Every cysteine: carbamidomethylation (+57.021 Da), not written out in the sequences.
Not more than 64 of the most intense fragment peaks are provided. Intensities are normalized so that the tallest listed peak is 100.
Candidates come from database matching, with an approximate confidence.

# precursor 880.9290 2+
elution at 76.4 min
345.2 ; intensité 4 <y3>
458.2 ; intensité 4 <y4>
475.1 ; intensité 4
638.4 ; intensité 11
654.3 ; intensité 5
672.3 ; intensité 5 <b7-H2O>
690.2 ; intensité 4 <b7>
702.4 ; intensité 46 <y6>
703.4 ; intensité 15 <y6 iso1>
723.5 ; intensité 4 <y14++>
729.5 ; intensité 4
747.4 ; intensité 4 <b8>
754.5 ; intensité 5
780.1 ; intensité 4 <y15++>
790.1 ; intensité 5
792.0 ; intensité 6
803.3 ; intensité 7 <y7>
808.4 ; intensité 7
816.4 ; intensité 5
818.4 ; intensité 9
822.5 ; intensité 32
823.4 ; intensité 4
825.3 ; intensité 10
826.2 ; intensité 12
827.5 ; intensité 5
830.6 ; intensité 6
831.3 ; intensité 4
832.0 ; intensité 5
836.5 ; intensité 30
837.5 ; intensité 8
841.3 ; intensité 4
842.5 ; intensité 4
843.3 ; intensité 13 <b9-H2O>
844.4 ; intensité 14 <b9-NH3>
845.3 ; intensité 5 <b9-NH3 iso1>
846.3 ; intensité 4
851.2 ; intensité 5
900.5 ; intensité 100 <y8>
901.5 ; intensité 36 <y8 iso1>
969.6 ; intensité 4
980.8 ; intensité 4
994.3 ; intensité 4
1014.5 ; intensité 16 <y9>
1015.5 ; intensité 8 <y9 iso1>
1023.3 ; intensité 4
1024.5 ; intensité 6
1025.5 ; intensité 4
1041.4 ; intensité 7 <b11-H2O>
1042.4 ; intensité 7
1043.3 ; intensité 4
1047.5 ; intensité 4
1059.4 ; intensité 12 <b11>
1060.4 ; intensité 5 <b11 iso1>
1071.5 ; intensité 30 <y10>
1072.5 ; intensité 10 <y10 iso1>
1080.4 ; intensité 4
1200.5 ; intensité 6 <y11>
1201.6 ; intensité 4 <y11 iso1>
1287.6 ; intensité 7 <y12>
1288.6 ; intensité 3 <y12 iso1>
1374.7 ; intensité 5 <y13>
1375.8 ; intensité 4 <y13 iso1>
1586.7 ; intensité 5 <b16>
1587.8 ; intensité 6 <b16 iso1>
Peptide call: DSLASSEGNPTPM[Oxidation]LAVR [high, 99%]
Modified residues: oxidation on M13; Formula: C72H121N21O28S; Backbone bonds with an ion: 13 of 16; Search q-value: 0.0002; Protein match: Fatty acid synthase subunit beta (fas1, Q9UUG0); Residues the ladder does not order: D1-S2, P12-M13, A15-V16

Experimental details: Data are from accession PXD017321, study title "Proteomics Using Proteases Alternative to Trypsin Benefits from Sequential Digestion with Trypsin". Biological source: Schizosaccharomyces pombe OY26. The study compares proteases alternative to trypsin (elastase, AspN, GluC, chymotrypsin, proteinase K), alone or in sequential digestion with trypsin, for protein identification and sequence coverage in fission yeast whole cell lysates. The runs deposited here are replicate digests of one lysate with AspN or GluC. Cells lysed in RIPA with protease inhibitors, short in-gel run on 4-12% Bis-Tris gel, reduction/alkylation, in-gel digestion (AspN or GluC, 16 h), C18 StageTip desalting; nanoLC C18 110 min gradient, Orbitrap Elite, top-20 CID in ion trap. Recorded for this sample: strain: oy26; material: whole cell lysate; extract: in-gel digest with AspN. The peptides come from proteins digested with Asp-N. The fragmentation method was CID, and the measurements were made on LTQ Orbitrap Elite. Fragment masses are of low resolution, good to about 0.5 m/z.